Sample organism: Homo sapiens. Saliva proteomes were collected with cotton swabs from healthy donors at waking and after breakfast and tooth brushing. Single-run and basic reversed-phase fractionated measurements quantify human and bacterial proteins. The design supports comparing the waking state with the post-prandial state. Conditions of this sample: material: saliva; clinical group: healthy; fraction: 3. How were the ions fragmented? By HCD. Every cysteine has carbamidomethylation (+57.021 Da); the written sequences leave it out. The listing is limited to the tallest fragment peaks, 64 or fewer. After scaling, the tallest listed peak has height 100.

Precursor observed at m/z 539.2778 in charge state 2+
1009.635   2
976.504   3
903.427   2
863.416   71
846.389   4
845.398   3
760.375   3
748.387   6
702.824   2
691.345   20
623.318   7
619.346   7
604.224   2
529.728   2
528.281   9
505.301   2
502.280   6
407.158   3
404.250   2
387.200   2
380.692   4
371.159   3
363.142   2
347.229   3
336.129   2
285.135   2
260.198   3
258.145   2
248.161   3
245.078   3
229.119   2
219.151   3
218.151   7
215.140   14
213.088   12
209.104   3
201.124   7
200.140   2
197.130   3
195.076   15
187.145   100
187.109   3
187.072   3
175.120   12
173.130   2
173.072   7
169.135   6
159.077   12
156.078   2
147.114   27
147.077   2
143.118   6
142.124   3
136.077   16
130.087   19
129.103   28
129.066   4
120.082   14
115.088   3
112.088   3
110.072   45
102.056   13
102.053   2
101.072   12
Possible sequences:
1. TIDENTGSIK - very strong
Theoretical neutral mass: 1076.5350 Da
Precursor error: +5.6 ppm
Matched intensity: 56%
Cleavages seen: 9 of 9
Measured neutral mass: 1076.541 Da
Residues the ladder does not order: none
Fragment ions:
1009.635   2 none
976.504   3 y9
903.427   2 none
863.416   71 y8
846.389   4 y8-17
845.398   3 y8-18
760.375   3 none
748.387   6 y7
702.824   2 none
691.345   20 none
623.318   7 none
619.346   7 y6
604.224   2 none
529.728   2 none
528.281   9 none
505.301   2 y5
502.280   6 none
407.158   3 none
404.250   2 y4
387.200   2 none
380.692   4 none
371.159   3 none
363.142   2 none
347.229   3 y3
336.129   2 none
285.135   2 none
260.198   3 y2
258.145   2 internal-GSI
248.161   3 none
245.078   3 internal-DE
229.119   2 internal-ID
219.151   3 none
218.151   7 none
215.140   14 b2
213.088   12 none
209.104   3 none
201.124   7 internal-SI
200.140   2 none
197.130   3 b2-18
195.076   15 none
187.145   100 a2
187.109   3 none
187.072   3 none
175.120   12 none
173.130   2 internal-SI-28
173.072   7 none
169.135   6 none
159.077   12 internal-TG
156.078   2 none
147.114   27 y1
147.077   2 none
143.118   6 none
142.124   3 none
136.077   16 none
130.087   19 y1-17
129.103   28 y1-18
129.066   4 none
120.082   14 none
115.088   3 none
112.088   3 none
110.072   45 none
102.056   13 E immonium
102.053   2 none
101.072   12 none